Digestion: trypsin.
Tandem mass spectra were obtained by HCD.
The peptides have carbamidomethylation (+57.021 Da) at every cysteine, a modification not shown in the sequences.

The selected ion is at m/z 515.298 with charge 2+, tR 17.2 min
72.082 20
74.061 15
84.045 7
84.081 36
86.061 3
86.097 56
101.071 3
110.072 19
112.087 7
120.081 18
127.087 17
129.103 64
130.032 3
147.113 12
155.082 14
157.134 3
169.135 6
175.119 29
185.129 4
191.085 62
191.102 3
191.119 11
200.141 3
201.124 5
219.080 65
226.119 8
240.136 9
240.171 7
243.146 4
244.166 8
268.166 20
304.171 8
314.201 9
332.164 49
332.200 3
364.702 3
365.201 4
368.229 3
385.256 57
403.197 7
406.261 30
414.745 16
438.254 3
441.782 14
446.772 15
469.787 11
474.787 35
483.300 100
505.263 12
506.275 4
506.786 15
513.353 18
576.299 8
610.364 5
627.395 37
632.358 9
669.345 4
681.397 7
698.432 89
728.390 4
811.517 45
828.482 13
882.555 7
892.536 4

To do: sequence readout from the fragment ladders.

The precursor m/z of 515.298 at charge 2+ translates to a neutral mass of 1028.581 Da.

y series, reading in from the C-terminus, initial value water plus a proton (19.018):
y1 175.119: +156.101 = R
y3 385.256: +210.137 = a gap, perhaps L/I + P
y4 513.353: +128.097 = K
y5 627.395: +114.042 = N
y6 698.432: +71.037 = A
y7 811.517: +113.085 = L/I
y8 882.555: +71.038 = A
Difference between MH+ and the last y ion: 147.03 = M(+15.99)

The b-ion series, read from the N-terminus, with a start of 1.007 (one proton):
b2 219.080: +218.073 = a gap, perhaps A + M(+15.99), or M + S
b3 332.164: +113.084 = L/I
b4 403.197: +71.033 = A

Reading, N- to C-terminus: M[Oxidation]ALANK[210.137]R (unresolved stretches are given as masses). Read L as L or I.

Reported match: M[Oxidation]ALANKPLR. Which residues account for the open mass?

The gap of 210.137 is PL, calculated 210.137.
Calculated mass 1028.580 Da; observed 1028.581 Da.

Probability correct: 0.99
Annotated peaks:
* 84.081 = immonium K-NH3
* 86.097 = immonium L/I
* 112.087 = immonium R-NH3
* 155.082 = b(2)-CH4SO
* 157.134 = int(AL-CO)
* 175.119 = y(1)
* 185.129 = int(AL)
* 191.085 = a(2)
* 219.080 = b(2)
* 243.146 = int(NK)
* 268.166 = b(3)-CH4SO
* 304.171 = a(3)
* 314.201 = y(5)++
* 332.164 = b(3)
* 368.229 = y(3)-NH3
* 385.256 = y(3)
* 403.197 = b(4)
* 406.261 = y(7)++
* 441.782 = y(8)++
* 483.300 = p-CH4SO++
* 506.786 = p-NH3++
* 513.353 = y(4)
* 610.364 = y(5)-NH3
* 627.395 = y(5)
* 698.432 = y(6)
* 811.517 = y(7)
* 882.555 = y(8)